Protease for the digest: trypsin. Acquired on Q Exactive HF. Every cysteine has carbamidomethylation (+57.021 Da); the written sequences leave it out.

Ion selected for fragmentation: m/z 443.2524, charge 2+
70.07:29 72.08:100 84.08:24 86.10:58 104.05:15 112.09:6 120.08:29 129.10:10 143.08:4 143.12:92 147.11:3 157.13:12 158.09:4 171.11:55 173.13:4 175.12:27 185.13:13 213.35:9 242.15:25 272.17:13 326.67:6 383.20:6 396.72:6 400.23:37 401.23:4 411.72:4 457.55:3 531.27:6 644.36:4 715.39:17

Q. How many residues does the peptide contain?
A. 9 residues.

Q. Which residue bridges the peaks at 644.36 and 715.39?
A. A difference of 71.03 is observed; it matches alanine (A), residue mass 71.04.

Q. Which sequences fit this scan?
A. AVALMPAGR
Probability correct: 99%

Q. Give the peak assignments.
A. 72.08 -> Imm-V; 143.12 -> a2; 86.10 -> Imm-L/I; 171.11 -> b2; 400.23 -> y4; 70.07 -> Imm-P; 175.12 -> y1; 242.15 -> b3; 715.39 -> y7; 104.05 -> Imm-M; 185.13 -> AL internal; 157.13 -> AL-CO internal; 531.27 -> y5; 383.20 -> y4-NH3; 112.09 -> Imm-R-NH3; 158.09 -> y1-NH3; 644.36 -> y6